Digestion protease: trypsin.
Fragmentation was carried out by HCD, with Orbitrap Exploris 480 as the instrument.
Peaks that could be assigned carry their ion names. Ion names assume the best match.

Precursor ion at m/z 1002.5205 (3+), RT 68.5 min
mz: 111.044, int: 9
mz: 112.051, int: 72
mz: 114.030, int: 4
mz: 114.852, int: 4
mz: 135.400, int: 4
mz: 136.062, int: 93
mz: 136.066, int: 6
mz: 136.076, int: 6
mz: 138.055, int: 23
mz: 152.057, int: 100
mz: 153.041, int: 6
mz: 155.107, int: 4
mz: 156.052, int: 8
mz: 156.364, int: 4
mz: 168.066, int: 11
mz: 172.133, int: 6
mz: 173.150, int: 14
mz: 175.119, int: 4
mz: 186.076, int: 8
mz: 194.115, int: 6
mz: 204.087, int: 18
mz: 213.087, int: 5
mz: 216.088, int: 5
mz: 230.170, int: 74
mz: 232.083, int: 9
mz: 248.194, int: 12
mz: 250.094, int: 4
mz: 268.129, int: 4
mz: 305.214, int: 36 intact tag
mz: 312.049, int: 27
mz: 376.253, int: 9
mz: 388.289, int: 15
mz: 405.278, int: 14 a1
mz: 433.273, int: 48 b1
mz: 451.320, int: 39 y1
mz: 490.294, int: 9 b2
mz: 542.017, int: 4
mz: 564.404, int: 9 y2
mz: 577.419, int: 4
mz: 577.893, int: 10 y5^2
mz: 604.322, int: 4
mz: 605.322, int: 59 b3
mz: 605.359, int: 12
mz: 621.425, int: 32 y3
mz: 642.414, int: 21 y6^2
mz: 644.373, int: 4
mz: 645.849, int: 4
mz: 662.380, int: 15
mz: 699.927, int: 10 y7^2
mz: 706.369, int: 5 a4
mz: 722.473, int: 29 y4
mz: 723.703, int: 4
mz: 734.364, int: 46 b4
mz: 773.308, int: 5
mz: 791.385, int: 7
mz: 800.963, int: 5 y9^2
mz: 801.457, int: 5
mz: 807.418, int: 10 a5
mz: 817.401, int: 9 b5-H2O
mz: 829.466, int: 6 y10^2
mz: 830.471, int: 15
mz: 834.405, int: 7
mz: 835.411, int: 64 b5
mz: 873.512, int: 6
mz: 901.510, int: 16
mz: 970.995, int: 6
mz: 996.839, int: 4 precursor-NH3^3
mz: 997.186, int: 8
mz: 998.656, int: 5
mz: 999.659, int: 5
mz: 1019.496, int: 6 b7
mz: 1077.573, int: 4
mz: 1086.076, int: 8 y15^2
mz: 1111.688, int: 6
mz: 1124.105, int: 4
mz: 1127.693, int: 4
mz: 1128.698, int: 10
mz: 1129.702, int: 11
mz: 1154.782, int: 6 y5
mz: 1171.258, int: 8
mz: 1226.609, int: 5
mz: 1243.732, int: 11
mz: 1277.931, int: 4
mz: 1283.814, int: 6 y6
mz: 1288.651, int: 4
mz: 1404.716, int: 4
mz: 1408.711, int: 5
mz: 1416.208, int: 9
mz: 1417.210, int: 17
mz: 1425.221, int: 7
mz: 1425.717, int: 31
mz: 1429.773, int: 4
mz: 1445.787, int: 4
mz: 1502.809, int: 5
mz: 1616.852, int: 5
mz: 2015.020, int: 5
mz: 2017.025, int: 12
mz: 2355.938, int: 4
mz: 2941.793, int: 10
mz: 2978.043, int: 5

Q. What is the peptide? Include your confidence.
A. (+304.21)-QGDETPSTNNGSDDEK(+304.21)TGLK(+304.21)
Confidence in the match: 99%
Alternative assignments: none close